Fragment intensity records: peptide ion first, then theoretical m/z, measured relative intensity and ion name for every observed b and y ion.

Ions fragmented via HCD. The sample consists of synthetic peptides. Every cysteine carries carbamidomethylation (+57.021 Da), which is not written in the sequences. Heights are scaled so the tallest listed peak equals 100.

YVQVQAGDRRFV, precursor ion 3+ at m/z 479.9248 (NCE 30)
(263.139, 6) <b2>
(289.182, 4) <y4^2>
(391.198, 2) <b3>
(410.725, 2) <y7^2>
(474.754, 9) <y8^2>
(524.288, 20) <y9^2>
(577.357, 5) <y4>
(588.318, 100) <y10^2>
(637.852, 21) <y11^2>

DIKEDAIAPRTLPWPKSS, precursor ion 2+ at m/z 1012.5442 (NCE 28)
(229.118, 2) <b2>
(321.177, 4) <y3>
(357.213, 4) <b3>
(418.230, 100) <y4>
(486.256, 17) <b4>
(601.283, 20) <b5>
(604.309, 5) <y5>
(662.367, 2) <b12^2>
(672.320, 14) <b6>
(701.362, 31) <y6>
(710.893, 3) <b13^2>
(712.406, 3) <y13^2>
(769.920, 2) <y14^2>
(785.404, 19) <b7>
(803.933, 10) <b14^2>
(814.446, 3) <y7>
(834.441, 7) <y15^2>
(852.459, 10) <b15^2>
(856.441, 20) <b8>
(898.489, 35) <y16^2>
(915.493, 2) <y8>
(916.507, 33) <b16^2>
(955.031, 30) <y17^2>
(960.023, 32) <b17^2>
(1071.595, 2) <y9>
(1109.595, 2) <b10>
(1168.647, 48) <y10>
(1210.643, 3) <b11>
(1239.684, 40) <y11>
(1323.727, 20) <b12>
(1352.769, 12) <y12>
(1423.806, 11) <y13>
(1538.833, 3) <y14>
(1606.859, 5) <b14>

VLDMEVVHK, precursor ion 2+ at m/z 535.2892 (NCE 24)
(147.113, 6) <y1>
(213.160, 33) <b2>
(284.172, 6) <y2>
(328.187, 13) <b3>
(383.240, 5) <y3>
(429.213, 10) <y7^2>
(482.309, 6) <y4>
(485.755, 24) <y8^2>
(588.270, 3) <b5>
(611.351, 9) <y5>
(687.338, 3) <b6>
(742.392, 14) <y6>
(786.407, 1) <b7>
(857.419, 100) <y7>
(923.466, 5) <b8>
(970.503, 13) <y8>

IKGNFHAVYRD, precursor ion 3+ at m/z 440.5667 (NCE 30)
(242.186, 4) <b2>
(290.146, 4) <y2>
(349.193, 4) <b6^2>
(380.690, 18) <y6^2>
(384.711, 4) <b7^2>
(453.209, 16) <y3>
(454.225, 11) <y7^2>
(511.246, 5) <y8^2>
(539.757, 85) <y9^2>
(552.278, 26) <y4>
(603.804, 100) <y10^2>
(623.315, 57) <y5>
(760.374, 20) <y6>
(907.442, 5) <y7>
(1078.506, 3) <y9>